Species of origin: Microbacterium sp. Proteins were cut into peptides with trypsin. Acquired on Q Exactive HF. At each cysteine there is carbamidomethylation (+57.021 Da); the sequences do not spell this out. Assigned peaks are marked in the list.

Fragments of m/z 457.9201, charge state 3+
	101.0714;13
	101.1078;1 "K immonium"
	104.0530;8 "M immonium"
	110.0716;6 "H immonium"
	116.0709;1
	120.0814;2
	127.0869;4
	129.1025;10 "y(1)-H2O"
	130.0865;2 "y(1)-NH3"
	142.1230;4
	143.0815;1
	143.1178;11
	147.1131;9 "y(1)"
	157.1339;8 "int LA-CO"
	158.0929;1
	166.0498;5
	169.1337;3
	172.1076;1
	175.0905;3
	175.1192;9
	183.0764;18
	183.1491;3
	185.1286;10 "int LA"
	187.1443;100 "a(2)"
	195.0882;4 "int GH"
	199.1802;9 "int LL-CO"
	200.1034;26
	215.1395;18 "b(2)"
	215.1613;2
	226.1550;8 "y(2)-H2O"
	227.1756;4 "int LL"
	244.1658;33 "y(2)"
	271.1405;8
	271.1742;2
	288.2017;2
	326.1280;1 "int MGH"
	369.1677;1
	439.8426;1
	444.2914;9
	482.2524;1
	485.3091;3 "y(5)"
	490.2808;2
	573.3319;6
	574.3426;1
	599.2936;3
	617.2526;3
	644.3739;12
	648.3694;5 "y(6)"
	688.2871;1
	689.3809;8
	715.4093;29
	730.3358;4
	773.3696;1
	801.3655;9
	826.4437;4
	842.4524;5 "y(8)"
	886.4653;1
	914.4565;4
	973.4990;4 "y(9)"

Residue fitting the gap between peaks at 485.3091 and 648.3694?
The gap amounts to 163.0603; the matching residue is tyrosine (Y) at residue mass 163.0633.

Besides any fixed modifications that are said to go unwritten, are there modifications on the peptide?
Modifications to report: none.

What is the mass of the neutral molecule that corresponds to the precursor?
A neutral mass of 1370.738 Da follows from (m/z − 1.00728) × 3.

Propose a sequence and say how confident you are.
TLLAMGHYGALPK (near certain, 99%)

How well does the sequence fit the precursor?
The m/z should be 457.9200 in theory, so the error is +0.3 ppm.